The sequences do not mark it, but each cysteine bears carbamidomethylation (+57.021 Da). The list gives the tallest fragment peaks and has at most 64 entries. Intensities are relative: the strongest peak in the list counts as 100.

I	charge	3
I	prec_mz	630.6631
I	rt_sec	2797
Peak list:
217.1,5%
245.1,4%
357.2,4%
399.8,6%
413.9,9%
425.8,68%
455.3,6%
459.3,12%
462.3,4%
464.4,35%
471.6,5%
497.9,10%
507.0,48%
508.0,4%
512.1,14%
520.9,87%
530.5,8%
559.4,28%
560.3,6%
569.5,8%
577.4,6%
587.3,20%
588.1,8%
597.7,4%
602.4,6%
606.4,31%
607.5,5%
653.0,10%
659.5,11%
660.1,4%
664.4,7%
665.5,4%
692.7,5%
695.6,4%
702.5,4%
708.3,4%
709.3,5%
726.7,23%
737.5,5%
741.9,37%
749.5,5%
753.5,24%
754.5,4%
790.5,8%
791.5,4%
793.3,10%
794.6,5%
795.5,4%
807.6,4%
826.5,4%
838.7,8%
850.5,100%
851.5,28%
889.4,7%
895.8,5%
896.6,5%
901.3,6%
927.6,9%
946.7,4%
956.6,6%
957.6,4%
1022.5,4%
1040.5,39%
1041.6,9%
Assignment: VDSHFRQGIPFFGQVR [0.99]
Modifications: none; Formula: C87H128N26O22; Mass error: -1.2 ppm; Matched intensity: 62%; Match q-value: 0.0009; Species: Homo sapiens; Order taken from the database: V1-D2, S3-H4, R6-G8, G13-R16
Peaks accounted for:
  425.8 y7^2+
  459.3 y4
  464.4 b8^2+
  512.1 b9-18^2+
  520.9 b9^2+
  559.4 y14^3+
  569.5 b10^2+
  606.4 y5
  607.5 y5 isotope
  653.0 y11^2+
  726.7 y12^2+
  753.5 y6
  754.5 y6 isotope
  838.7 y14^2+
  850.5 y7
  851.5 y7 isotope
  927.6 b8
  1022.5 b9-18
  1040.5 b9
  1041.6 b9 isotope

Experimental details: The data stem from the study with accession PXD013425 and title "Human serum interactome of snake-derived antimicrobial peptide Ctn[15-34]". The sample comes from Homo sapiens. Proteolysis was carried out with trypsin. How were the spectra acquired? On LTQ Orbitrap Velos, using CID. Low-resolution MS/MS; allow 0.5 m/z on fragment masses.